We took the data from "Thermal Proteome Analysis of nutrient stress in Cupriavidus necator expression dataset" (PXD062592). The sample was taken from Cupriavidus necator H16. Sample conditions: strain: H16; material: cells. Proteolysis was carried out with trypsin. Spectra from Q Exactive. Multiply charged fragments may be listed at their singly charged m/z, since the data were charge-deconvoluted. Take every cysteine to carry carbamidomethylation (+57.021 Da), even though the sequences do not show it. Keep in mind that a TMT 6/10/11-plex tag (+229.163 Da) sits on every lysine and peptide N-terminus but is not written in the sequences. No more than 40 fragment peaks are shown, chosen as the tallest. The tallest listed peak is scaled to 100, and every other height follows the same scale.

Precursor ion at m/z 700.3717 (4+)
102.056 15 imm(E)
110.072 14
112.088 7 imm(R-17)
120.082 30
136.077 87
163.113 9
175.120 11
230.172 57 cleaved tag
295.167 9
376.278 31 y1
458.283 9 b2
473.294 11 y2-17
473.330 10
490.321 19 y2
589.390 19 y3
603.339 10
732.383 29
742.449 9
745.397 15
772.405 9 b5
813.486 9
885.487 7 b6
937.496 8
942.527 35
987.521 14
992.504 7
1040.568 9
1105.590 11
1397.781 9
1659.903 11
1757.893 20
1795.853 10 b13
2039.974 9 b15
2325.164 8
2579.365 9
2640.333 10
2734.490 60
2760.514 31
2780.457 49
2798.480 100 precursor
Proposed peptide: VEGQELLVMREEDIMAVVNK with a potassium ion in place of a proton (+37.956 Da); the site is not settled
How sure: uncertain